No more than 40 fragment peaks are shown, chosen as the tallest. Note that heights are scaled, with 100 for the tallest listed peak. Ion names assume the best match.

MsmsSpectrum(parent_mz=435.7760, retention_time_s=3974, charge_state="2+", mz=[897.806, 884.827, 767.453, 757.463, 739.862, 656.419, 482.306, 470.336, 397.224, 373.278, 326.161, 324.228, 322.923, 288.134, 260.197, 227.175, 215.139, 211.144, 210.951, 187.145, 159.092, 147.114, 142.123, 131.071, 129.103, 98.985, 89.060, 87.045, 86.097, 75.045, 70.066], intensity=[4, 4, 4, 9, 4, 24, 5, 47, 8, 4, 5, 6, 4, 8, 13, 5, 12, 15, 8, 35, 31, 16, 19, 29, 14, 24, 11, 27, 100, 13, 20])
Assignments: 147.114 (y1 +K) | 260.197 (y2 +I) | 373.278 (y3 +L) | 470.336 (y4 +P) | 656.419 (y5 +W) | 757.463 (y6 +T) | 215.139 (b2 +LT) | 129.103 (y1-H2O) | 187.145 (a2) | 211.144 (int(PL)) | 227.175 (int(LI)) | 288.134 (int(TW)) | 324.228 (int(PLI)) | 397.224 (int(WPL)) | 70.066 (imm(P)) | 86.097 (imm(L/I)) | 159.092 (imm(W))
First choice: LTWPLIK
Probability correct: 99%
Chemical formula: C44H71N9O9 | Share of listed intensity explained: 70% | Cleavages seen: 6 of 6 | Neutral mass: 869.537 Da

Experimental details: Sample: Plasmodium falciparum 3D7. Sample conditions: strain: 3D7. For digestion, trypsin was used. Spectra from Q Exactive HF-X, fragmentation method HCD.